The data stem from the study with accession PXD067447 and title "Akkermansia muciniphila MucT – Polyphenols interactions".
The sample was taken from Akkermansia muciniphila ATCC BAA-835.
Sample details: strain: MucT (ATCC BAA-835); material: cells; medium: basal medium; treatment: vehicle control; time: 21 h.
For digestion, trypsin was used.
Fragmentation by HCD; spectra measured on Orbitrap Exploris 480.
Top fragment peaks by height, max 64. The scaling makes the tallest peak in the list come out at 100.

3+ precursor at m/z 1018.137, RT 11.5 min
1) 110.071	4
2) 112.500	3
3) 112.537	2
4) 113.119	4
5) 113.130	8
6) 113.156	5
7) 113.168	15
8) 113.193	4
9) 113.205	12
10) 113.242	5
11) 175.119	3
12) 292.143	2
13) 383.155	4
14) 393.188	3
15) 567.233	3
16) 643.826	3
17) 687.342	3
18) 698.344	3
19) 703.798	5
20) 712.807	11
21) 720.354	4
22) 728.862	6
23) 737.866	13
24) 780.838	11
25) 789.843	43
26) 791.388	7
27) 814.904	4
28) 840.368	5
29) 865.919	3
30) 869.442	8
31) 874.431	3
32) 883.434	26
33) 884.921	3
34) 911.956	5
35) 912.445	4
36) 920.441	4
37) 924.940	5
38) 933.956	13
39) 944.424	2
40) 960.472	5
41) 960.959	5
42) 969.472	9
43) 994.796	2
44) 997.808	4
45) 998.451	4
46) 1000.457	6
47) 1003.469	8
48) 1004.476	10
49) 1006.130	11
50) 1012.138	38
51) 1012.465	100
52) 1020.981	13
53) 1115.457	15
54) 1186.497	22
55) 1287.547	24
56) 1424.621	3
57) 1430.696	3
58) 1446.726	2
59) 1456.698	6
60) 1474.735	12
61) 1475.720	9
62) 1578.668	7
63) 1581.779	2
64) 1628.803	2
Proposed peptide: APKLRKCQNCGSSTPGHTACPNCGTYTTR [90%]
Mods: none
Chemical formula: C123H202N42O41S4
Monoisotopic mass: 3051.3895 Da
Explained intensity: 71%
Taxon: Akkermansia muciniphila
Observed mass: 3051.389 Da
Order not fixed by the main ion series: A1-S12, P15-G16, P21-C23, G24-T28
Assigned peaks:
175.119: y1
698.344: y6
1115.457: y10
1186.497: y11
1287.547: y12
712.807: y13^2
1578.668: y15
789.843: y15^2
840.368: y16^2
643.826: b12^2
687.342: b13^2
1474.735: b14
737.866: b14^2
1628.803: b16
814.904: b16^2
883.434: b17^2
933.956: b18^2
969.472: b19^2
1020.981: b20^2
703.798: y13-H2O^2
780.838: y15-H2O^2
728.862: b14-H2O^2
874.431: b17-H2O^2
960.472: b19-H2O^2
960.959: b19-NH3^2
1446.726: a14
1012.138: prec-H2O^3
292.143: int. PGH
393.188: int. TPGH
567.233: int. PGHTAC
110.071: Imm-H
1012.465: prec-H2O^3 iso1